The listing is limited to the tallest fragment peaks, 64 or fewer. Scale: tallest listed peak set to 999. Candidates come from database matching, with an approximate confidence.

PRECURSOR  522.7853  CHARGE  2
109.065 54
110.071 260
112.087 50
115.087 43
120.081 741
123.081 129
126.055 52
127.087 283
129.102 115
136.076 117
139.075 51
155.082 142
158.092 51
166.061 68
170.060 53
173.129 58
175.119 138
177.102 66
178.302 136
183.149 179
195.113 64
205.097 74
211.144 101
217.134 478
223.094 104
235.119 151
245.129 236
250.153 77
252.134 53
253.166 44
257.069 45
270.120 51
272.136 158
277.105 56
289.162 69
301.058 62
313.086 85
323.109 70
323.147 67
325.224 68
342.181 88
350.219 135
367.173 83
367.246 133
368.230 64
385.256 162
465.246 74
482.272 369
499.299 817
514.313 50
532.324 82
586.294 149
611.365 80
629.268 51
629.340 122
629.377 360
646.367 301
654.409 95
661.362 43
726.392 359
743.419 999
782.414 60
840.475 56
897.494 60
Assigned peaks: 289.162 is y2 +RN | 499.299 is y4 +PI | 250.153 is y4++ | 646.367 is y5 +F | 743.419 is y6 +P | 840.475 is y7 +P | 897.494 is y8 +G | 205.097 is b2 +FG | 272.136 is y2-NH3 | 482.272 is y4-NH3 | 629.340 is y5-NH3 | 726.392 is y6-NH3 | 177.102 is a2 | 127.087 is GP-CO internal | 155.082 is GP internal | 183.149 is PI-CO internal | 195.113 is PP internal | 211.144 is PI internal | 217.134 is PF-CO internal | 245.129 is PF internal | 252.134 is GPP internal | 342.181 is PPF internal | 367.246 is PIR internal | 514.313 is FPIR internal | 611.365 is PFPIR internal | 112.087 is imm(R-NH3) | 120.081 is imm(F)
Sequences that fit: {"FGPPFPIRN": "99%"}
Molecular formula: C51H73N13O11 | Theoretical neutral mass: 1043.5553 Da | Mass error: +0.8 ppm | Share of listed intensity explained: 64% | Observed mass: 1043.556 Da | Cleavage: one end was not made by the enzyme | Stretches of unproven order: P6-I7, R8-N9

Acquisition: Taxon: Scylla paramamosain. The protein sample was treated with trypsin for digestion. The spectra come from Orbitrap Fusion Lumos, and fragmentation was by HCD.